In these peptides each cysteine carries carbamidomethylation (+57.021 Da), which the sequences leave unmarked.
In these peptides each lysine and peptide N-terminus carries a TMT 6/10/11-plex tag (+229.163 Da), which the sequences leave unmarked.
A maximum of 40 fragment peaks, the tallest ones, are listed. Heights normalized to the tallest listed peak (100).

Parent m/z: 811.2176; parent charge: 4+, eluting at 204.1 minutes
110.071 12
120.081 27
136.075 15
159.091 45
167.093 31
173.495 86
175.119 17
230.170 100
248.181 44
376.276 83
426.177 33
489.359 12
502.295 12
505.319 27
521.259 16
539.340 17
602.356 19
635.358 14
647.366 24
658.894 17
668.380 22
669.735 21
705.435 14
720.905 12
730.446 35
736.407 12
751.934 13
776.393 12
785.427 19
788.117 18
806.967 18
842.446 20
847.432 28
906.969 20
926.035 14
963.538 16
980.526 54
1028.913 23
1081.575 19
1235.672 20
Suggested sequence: SAEKEISLWFKPEELVEYK (confidence 99%)
Elemental formula: C141[13C]16H245N27[15N]4O41; Share of listed intensity explained: 44%; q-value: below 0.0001; Observed mass: 3240.841 Da; Stretches of unproven order: S1-E5, I6-S7, F10-K11, P12-E14, L15-V16
Peak identities: {"Imm-F": 120.081, "Imm-Y": 136.075, "Imm-W": 159.091, "whole tag": 230.170, "y_1": 376.276, "b_5++": 502.295, "y_2": 539.340, "b_7++": 602.356, "b_8++": 658.894, "y_3": 668.380, "b_11+++": 669.735, "b_9++": 751.934, "b_14+++": 788.117, "prec-NH3++++": 806.967, "y_11++": 963.538, "y_8": 1235.672}

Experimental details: Species sampled: Sus scrofa domesticus. Experimental condition: strain: Large White; material: myocardial tissue. The proteins had been digested by trypsin. Measured on Orbitrap Fusion (HCD).